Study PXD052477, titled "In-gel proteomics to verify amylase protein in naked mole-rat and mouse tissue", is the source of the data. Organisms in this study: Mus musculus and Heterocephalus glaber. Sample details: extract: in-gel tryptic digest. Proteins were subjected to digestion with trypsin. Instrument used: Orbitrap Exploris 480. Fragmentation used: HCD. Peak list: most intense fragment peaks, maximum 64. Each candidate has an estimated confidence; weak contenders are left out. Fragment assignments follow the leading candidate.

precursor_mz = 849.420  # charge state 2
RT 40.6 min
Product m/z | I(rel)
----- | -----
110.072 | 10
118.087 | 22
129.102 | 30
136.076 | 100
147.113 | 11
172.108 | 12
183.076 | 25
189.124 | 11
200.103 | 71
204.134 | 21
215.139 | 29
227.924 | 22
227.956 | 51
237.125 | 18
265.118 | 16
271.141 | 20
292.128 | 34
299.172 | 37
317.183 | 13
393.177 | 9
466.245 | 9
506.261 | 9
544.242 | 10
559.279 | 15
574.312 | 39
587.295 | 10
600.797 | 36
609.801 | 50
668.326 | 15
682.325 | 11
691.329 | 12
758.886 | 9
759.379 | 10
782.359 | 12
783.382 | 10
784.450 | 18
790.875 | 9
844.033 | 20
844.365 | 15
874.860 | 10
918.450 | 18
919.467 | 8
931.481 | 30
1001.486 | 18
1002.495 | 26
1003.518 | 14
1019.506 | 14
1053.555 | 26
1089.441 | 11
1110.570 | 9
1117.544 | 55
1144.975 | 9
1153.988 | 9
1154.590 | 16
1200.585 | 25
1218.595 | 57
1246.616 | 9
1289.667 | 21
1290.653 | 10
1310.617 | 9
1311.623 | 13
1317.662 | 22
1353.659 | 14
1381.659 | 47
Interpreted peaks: y1 (118.087), y2 (189.124), y3 (317.183), b2 (200.103), b3 (271.141), b5 (574.312), b7 (784.450), b8 (931.481), b8 2+ (466.245), b10 (1117.544), b10 2+ (559.279), b11 (1218.595), b11 2+ (609.801), b12 (1381.659), b12 2+ (691.329), b14 2+ (790.875), y3-H2O (299.172), b2-NH3 (183.076), b10-CH4SO (1053.555), b11-CH4SO (1154.590), b11-H2O (1200.585), b11-H2O 2+ (600.797), b12-CH4SO (1317.662), b12-H2O 2+ (682.325), b14-NH3 2+ (782.359), a2 (172.108), a12 (1353.659), TY-CO internal (237.125), TY internal (265.118), YQ internal (292.128), TYQ internal (393.177), PLM(+15.99)AD internal (544.242), Y immonium (136.076)
Proposed sequence: AQAFRPLM(+15.99)ADTYQAV (very strong, 99%)
Theoretical neutral mass: 1696.8243 Da | Share of listed intensity explained: 65% | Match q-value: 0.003 | Protein match: long-chain-fatty-acid--CoA ligase (Slc27a5, G5B3G7) | Protein's organism: Heterocephalus glaber | Measured neutral mass: 1696.825 Da | Order not fixed by the main ion series: A1-Q2, F4-R5, P6-L7, A9-D10